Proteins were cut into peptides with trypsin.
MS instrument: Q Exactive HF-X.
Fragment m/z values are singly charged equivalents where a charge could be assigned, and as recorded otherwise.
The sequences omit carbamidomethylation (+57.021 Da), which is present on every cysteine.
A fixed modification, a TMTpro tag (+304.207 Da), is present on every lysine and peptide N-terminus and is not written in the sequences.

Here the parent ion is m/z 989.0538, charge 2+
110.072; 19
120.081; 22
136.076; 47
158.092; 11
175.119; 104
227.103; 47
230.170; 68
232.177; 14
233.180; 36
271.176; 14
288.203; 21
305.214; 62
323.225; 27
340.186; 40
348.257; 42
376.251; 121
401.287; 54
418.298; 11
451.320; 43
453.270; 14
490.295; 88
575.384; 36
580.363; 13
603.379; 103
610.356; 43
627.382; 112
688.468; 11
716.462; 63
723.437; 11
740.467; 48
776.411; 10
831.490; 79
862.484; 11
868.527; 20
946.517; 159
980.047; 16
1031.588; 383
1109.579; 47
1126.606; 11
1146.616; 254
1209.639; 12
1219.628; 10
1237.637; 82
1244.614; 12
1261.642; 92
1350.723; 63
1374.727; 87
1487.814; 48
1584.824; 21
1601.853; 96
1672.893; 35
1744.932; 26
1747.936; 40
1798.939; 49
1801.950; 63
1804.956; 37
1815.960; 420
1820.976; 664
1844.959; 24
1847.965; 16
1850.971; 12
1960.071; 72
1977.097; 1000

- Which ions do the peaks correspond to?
  - y1, 175.12
- y2, 288.20
- y3, 401.29
- y5, 627.38
- y6, 740.47
- y7, 868.53
- y8, 1031.59
- y9, 1146.62
- y10, 1261.64
- y11, 1374.73
- y12, 1487.81
- y13, 1601.85
- b1, 376.25
- b2, 490.30
- b3, 603.38
- b4, 716.46
- b5, 831.49
- b6, 946.52
- b7, 1109.58
- b8, 1237.64
- b9, 1350.72
- y1-17, 158.09
- y2-17, 271.18
- y5-17, 610.36
- y6-17, 723.44
- y10-17, 1244.61
- y13-17, 1584.82
- b8-18, 1219.63
- a1, 348.26
- a3, 575.38
- a4, 688.47
- a8, 1209.64
- precursor-18(2+), 980.05
- precursor, 1977.10
- internal PE, 227.10
- internal LPE, 340.19
- internal LPEI, 453.27
- imm. Y, 136.08
- intact tag, 305.21

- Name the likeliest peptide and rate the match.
  ANLLDDYQLPEILR - confident, 99%

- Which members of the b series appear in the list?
  b1, b2, b3, b4, b5, b6, b7, b8 and b9.

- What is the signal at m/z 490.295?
  m/z 490.295 = b2; the first 2 residues (AN), charge 1+.